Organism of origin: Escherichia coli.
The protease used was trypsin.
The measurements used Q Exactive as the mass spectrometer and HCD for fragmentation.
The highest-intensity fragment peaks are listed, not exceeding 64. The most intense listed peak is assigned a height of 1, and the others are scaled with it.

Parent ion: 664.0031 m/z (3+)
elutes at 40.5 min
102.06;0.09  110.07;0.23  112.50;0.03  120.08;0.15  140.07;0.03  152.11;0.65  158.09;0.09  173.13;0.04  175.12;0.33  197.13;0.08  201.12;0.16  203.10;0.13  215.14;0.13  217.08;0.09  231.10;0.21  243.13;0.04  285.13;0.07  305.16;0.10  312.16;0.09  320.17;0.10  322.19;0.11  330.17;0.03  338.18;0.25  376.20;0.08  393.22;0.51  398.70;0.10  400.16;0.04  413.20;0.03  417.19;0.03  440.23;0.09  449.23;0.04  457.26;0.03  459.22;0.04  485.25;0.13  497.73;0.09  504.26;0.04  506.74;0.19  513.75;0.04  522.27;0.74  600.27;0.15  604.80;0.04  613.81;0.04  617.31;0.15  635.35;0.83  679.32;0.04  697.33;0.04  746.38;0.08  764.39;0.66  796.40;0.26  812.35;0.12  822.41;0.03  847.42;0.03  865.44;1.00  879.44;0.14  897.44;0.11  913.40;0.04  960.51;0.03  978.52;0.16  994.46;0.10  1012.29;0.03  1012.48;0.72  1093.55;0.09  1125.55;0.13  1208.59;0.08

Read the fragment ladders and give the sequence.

The precursor's neutral mass is 1988.987 Da, given m/z 664.0031 and charge 3+.

With water plus a proton (19.018) as the starting point, the y ladder from the C-terminus reads:
y1 175.12: +156.10 = R
y2 322.19: +147.07 = F
y3 393.22: +71.03 = A
y4 522.27: +129.05 = E
y5 635.35: +113.08 = L/I
y6 764.39: +129.04 = E
y7 865.44: +101.05 = T
y9 1093.55: +228.11 = a gap that fits D + L/I, or E + V, or M + P (order open)
Subtracting the last y ion from MH+: 896.44 = an open gap

Beginning at a proton (1.007), read the b ions from the N-terminus:
b2 201.12: +200.11 = a gap that fits L/I + S, or T + V (order open)
b3 338.18: +137.06 = H
b4 485.25: +147.07 = F
b5 600.27: +115.02 = D
b? 796.40: +196.13 = a gap that fits P + V (order open)
b? 897.44: +101.04 = T
b? 1012.48: +115.04 = D
b? 1125.55: +113.07 = L/I

These steps get as far as <gap 200.11>HFD<gap 196.13>TDLTELEAFR, leaving the gaps open. Each L may be isoleucine.

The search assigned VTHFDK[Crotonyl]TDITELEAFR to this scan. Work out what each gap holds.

VT weighs 200.116, for the gap of 200.11.
K[Crotonyl] weighs 196.121, for the gap of 196.13.
The whole peptide comes to 1988.984 Da, against 1988.987 measured.

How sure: 90%
Peak identities: 102.06: imm(E), 110.07: imm(H), 120.08: imm(F), 158.09: y1-17, 173.13: a2, 175.12: y1, 197.13: internal-IT-18, 201.12: b2, 203.10: internal-TE-28, 215.14: internal-IT, 217.08: internal-TD, 231.10: internal-TE, 243.13: internal-EL, 285.13: internal-HF, 305.16: y2-17, 312.16: internal-DK[Crotonyl], 320.17: b3-18, 322.19: y2, 330.17: internal-TDI, 338.18: b3, 376.20: y3-17, 393.22: y3, 398.70: b6^2, 400.16: internal-HFD, 413.20: internal-DK[Crotonyl]T, 440.23: b7-18^2, 449.23: b7^2, 459.22: internal-FDK[Crotonyl], 485.25: b4, 497.73: b8-18^2, 504.26: y4-18, 506.74: b8^2, 522.27: y4, 600.27: b5, 604.80: b10-18^2, 613.81: b10^2, 635.35: y5, 746.38: y6-18, 764.39: y6, 796.40: b6, 865.44: y7, 879.44: b7-18, 897.44: b7, 960.51: y8-18, 994.46: b8-18, 1012.48: b8, 1093.55: y9, 1125.55: b9, 1208.59: b10-18